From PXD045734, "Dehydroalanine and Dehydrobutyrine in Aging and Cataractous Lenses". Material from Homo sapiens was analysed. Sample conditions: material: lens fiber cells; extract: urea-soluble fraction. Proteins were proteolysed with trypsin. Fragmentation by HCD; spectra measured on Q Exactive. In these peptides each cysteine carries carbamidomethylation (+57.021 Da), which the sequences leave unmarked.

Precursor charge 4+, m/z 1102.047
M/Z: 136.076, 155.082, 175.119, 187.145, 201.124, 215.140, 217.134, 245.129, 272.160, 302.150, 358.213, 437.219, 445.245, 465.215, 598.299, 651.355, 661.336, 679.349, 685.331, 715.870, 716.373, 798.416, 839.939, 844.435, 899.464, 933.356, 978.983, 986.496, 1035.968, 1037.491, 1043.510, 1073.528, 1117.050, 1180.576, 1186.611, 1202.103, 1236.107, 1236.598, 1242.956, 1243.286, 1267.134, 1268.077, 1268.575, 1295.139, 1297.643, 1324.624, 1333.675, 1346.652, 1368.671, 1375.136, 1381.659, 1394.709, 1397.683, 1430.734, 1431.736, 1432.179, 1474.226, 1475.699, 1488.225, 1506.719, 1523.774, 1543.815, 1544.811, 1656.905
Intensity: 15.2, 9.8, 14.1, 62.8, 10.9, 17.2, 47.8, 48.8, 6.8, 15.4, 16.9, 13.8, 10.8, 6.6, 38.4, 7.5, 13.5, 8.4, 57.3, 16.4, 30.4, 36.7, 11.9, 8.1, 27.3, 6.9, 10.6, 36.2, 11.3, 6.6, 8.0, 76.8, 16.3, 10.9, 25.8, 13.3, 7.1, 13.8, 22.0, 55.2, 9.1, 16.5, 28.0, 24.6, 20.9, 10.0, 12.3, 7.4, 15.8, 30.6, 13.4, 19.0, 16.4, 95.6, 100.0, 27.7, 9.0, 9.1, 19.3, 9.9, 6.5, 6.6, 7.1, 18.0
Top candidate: TLGPFYPSRLFDQFFGEGLFEYDLLPFLSSTISPYYR with a sodium ion in place of a proton (+21.982 Da) (unlocalised)
Certainty: probable
From protein: Alpha-crystallin A chain (CRYAA, P02489)
Residues: 13-49
Observed mass: 4404.159 Da
Peak assignments:
| m/z | ion |
|---|---|
| 175.119 | y1 |
| 598.299 | y4 |
| 685.331 | y5 |
| 798.416 | y6 |
| 899.464 | y7 |
| 986.496 | y8 |
| 1073.528 | y9 |
| 1186.611 | y10 |
| 1333.675 | y11 |
| 1430.734 | y12 |
| 715.870 | y12^2 |
| 1543.815 | y13 |
| 1656.905 | y14 |
| 1043.510 | y17^2 |
| 1117.050 | y18^2 |
| 1202.103 | y20^2 |
| 1295.139 | y22^2 |
| 1368.671 | y23^2 |
| 1242.956 | y31^3 |
| 1397.683 | y35^3 |
| 215.140 | b2 |
| 272.160 | b3 |
| 679.349 | b6 |
| 1394.709 | b12 |
| 1375.136 | b23^2 |
| 1488.225 | b25^2 |
| 661.336 | b6-H2O |
| 187.145 | a2 |
| 651.355 | a6 |
| 155.082 | internal-GP |
| 201.124 | internal-LS |
| 217.134 | internal-PF-CO |
| 245.129 | internal-PF |
| 302.150 | internal-GPF |
| 358.213 | internal-LPF |
| 445.245 | internal-PFLS |
| 465.215 | internal-GPFY |
| 716.373 | internal-PSRLFD |
| 136.076 | immonium Y |
| 1243.286 | y31^3 13C |
| 1431.736 | y12 13C |
| 1544.811 | y13 13C |